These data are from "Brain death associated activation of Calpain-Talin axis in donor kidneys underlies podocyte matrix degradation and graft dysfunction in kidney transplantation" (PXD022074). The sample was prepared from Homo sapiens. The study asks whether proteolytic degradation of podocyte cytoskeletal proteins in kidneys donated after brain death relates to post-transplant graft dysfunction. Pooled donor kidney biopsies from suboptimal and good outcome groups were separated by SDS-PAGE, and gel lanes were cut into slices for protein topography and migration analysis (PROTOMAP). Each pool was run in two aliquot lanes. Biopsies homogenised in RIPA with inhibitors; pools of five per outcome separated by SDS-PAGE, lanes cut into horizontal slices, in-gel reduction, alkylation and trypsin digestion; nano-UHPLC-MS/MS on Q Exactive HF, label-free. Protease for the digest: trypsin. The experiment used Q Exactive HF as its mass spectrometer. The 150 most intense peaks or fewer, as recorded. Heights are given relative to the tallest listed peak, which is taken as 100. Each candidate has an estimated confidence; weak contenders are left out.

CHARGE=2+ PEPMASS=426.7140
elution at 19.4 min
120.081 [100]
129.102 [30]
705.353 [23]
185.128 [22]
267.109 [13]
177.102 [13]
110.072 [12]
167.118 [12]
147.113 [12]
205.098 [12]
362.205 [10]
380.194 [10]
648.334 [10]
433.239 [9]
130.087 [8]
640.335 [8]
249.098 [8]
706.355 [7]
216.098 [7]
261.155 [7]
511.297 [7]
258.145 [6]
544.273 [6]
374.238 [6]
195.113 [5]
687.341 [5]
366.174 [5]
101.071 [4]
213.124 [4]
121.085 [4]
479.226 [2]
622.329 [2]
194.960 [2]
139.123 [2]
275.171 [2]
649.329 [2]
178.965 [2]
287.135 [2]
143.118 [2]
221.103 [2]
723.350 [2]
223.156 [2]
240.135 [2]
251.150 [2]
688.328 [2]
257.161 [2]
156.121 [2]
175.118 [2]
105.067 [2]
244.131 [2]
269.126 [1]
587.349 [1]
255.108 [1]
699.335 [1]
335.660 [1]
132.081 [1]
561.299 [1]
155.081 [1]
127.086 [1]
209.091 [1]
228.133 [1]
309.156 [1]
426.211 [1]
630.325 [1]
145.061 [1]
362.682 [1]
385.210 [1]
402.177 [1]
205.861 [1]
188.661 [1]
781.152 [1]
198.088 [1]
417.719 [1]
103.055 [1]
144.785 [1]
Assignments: 147.113 y1 +K, 275.171 y2 +Q, 362.205 y3 +S, 433.239 y4 +A, 561.299 y5 +Q, 648.334 y6 +S, 705.353 y7 +G, 205.098 b2 +FG, 129.102 y1-H2O, 130.087 y1-NH3, 257.161 y2-H2O, 258.145 y2-NH3, 544.273 y5-NH3, 630.325 y6-H2O, 687.341 y7-H2O, 688.328 y7-NH3, 402.177 b4-H2O, 177.102 a2, 145.061 GS internal, 198.088 SQ-H2O internal, 216.098 SQ internal, 269.126 SQA-H2O internal, 287.135 SQA internal, 101.071 imm(Q), 120.081 imm(F), 121.085 imm(F) iso1, 706.355 y7 iso1
Potential peptides:
* FGSQASQK (prob. 99%)
Mods: none; Formula: C36H57N11O13; Matched intensity: 62%; From protein: ADP-ribosylation factor GTPase-activating protein 1 (ARFGAP1, Q8N6T3); Taxon: Homo sapiens; Residues the ladder does not order: none